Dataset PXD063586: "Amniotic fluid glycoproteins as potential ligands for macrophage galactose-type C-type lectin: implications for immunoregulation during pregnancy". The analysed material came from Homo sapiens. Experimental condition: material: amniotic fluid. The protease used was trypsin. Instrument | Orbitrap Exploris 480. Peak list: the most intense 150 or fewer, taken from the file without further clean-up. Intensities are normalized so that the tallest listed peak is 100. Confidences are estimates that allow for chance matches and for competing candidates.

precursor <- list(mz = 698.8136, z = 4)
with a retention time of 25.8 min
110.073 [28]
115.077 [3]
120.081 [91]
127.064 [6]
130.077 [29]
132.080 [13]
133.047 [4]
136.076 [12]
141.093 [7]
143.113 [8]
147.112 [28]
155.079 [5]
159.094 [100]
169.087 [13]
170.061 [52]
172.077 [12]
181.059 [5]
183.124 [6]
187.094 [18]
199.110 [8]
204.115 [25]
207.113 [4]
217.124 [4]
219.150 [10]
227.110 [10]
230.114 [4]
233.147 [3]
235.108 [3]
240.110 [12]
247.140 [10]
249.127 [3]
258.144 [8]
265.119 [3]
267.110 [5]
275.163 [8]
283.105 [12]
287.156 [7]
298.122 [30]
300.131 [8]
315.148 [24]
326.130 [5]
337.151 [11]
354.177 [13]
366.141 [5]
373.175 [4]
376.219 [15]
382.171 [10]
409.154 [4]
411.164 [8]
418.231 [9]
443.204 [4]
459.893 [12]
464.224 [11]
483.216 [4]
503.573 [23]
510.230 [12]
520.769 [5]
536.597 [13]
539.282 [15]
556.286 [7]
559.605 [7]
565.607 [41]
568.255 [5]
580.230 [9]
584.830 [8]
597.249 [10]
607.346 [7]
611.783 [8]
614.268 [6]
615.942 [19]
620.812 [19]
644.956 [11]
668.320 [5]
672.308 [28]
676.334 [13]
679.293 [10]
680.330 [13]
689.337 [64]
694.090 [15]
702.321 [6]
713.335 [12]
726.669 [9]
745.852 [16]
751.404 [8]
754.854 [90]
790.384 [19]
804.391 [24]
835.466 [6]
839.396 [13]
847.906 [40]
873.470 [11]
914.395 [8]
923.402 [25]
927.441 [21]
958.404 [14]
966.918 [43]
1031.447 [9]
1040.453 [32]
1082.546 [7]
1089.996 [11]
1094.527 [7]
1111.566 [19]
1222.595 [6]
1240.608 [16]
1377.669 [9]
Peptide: WQQGNVFSC[+47.9847]SVMHEALHNHYTQK
Confidence in the match: strong, 90%
Molecular formula: C120H174N36O38S2 | Measured neutral mass: 2791.225 Da | Order not fixed by the main ion series: W1-Q2, G4-N5, T21-Q22
Peak assignments: 159.094 Imm-W, 120.081 Imm-F, 754.854 y12++, 689.337 y11++, 966.918 y16++, 565.607 y14+++, 847.906 y14++, 1040.453 y17++, 298.122 b2-NH3, 110.073 Imm-H, 147.112 y1, 923.402 y15++, 804.391 y13++, 315.148 b2, 503.573 y12+++, 927.441 y7, 1111.566 y9, 615.942 y15+++, 790.384 y6, 620.812 y10++, 745.852 y12-H2O++, 1240.608 y10, 376.219 y3, 539.282 y4, 958.404 y16-NH3++, 676.334 y5, 839.396 y14-NH3++, 536.597 y13+++, 680.330 y11-H2O++, 136.076 Imm-Y, 713.335 b6, 459.893 y11+++, 1089.996 y18++, 644.956 y16+++, 464.224 y7++, 597.249 b5-NH3, 1031.447 y17-H2O++, 1377.669 y11, 258.144 y2-NH3, 914.395 y15-H2O++, 300.131 QGN internal, 1094.527 y9-NH3, 556.286 y9++, 614.268 b5, 1222.595 y10-H2O, 520.769 y8++, 267.110 HE internal, 443.204 b3, 230.114 TQ internal, 207.113 FS-CO internal, 235.108 FS internal, 265.119 YT internal